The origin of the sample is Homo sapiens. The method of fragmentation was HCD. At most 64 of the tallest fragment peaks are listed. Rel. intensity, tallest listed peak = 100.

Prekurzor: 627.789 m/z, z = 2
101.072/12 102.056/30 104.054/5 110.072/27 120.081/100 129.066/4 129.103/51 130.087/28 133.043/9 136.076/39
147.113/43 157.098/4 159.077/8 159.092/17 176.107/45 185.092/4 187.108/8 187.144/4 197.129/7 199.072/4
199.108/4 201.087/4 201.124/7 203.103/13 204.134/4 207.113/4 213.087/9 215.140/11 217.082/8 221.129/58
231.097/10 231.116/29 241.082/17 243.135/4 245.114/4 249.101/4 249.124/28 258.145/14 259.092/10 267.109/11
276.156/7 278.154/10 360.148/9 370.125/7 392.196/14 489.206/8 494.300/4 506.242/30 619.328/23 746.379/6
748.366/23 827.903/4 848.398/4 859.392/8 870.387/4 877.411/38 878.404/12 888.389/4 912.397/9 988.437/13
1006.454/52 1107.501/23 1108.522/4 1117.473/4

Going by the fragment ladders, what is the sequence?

Since the precursor at m/z 627.789 has charge 2+, its neutral mass is 1253.563 Da.

y series | from C-terminus | start H2O + H+ (19.018):
y1 147.113: +128.095 = K
y2 278.154: +131.041 = M
y3 392.196: +114.042 = N
y4 506.242: +114.046 = N
y5 619.328: +113.086 = L/I
y6 748.366: +129.038 = E
y7 877.411: +129.045 = E
y8 1006.454: +129.043 = E
y9 1107.501: +101.047 = T
From the last y ion up to MH+: 147.07 = F

Matched peptide: FTEEEINNMK. Calculated mass: 1253.560 Da. Note that the steps do not separate L from I.

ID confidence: 0.99
Annotated peaks:
120.081 → imm(F)
221.129 → a2
1006.454 → y8
129.103 → y1-H2O
147.113 → y1
877.411 → y7
102.056 → imm(E)
506.242 → y4
231.116 → b2-H2O
130.087 → y1-NH3
249.124 → b2
619.328 → y5
1107.501 → y9
748.366 → y6
241.082 → internal-EE-H2O
392.196 → y3
203.103 → internal-TE-CO
988.437 → y8-H2O
215.140 → internal-EI-CO
259.092 → internal-EE
231.097 → internal-TE
278.154 → y2
213.087 → internal-TE-H2O
104.054 → imm(M)
243.135 → internal-EI